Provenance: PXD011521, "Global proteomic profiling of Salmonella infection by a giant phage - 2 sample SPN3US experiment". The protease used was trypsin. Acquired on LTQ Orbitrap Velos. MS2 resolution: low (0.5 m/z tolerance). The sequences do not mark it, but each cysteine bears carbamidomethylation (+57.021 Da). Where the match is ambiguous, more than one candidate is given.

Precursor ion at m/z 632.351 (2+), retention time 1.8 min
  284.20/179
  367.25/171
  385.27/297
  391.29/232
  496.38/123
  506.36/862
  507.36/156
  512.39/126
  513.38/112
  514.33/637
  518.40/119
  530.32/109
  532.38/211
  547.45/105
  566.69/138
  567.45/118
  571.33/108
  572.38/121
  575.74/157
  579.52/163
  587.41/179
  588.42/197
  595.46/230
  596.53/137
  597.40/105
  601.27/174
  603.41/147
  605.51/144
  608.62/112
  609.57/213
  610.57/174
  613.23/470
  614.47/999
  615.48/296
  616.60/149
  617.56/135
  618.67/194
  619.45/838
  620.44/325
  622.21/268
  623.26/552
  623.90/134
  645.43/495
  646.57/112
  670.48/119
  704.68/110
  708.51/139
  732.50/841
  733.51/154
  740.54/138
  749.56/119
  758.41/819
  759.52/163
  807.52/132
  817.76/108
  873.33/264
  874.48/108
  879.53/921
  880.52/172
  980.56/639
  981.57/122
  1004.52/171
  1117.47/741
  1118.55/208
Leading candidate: (ac)-AGLTFLIDMIK
Assignment confidence: 0.90
PTMs: acetylation on the N-terminus
Calculated mass: 1262.6944 Da
Explained intensity: 54%
Stretches of unproven order: A1-G2, I10-K11
Fragment annotation:
  284.20/179 (b3)
  367.25/171 (b4-H2O)
  385.27/297 (b4)
  391.29/232 (y3)
  496.38/123 (unassigned)
  506.36/862 (y4)
  507.36/156 (y4 M+1)
  512.39/126 (unassigned)
  513.38/112 (unassigned)
  514.33/637 (b5-H2O)
  518.40/119 (unassigned)
  530.32/109 (unassigned)
  532.38/211 (b5)
  547.45/105 (y9++)
  566.69/138 (unassigned)
  567.45/118 (unassigned)
  571.33/108 (unassigned)
  572.38/121 (unassigned)
  575.74/157 (unassigned)
  579.52/163 (unassigned)
  587.41/179 (unassigned)
  588.42/197 (unassigned)
  595.46/230 (unassigned)
  596.53/137 (unassigned)
  597.40/105 (unassigned)
  601.27/174 (unassigned)
  603.41/147 (unassigned)
  605.51/144 (unassigned)
  608.62/112 (unassigned)
  609.57/213 (unassigned)
  610.57/174 (unassigned)
  613.23/470 (unassigned)
  614.47/999 (unassigned)
  615.48/296 (unassigned)
  616.60/149 (unassigned)
  617.56/135 (unassigned)
  618.67/194 (unassigned)
  619.45/838 (y5)
  620.44/325 (y5 M+1)
  622.21/268 (unassigned)
  623.26/552 (parent-H2O++)
  623.90/134 (unassigned)
  645.43/495 (b6)
  646.57/112 (b6 M+1)
  670.48/119 (unassigned)
  704.68/110 (unassigned)
  708.51/139 (unassigned)
  732.50/841 (y6)
  733.51/154 (y6 M+1)
  740.54/138 (b7-H2O)
  749.56/119 (unassigned)
  758.41/819 (b7)
  759.52/163 (b7 M+1)
  807.52/132 (unassigned)
  817.76/108 (unassigned)
  873.33/264 (unassigned)
  874.48/108 (unassigned)
  879.53/921 (y7)
  880.52/172 (y7 M+1)
  980.56/639 (y8)
  981.57/122 (y8 M+1)
  1004.52/171 (b9)
  1117.47/741 (unassigned)
  1118.55/208 (unassigned)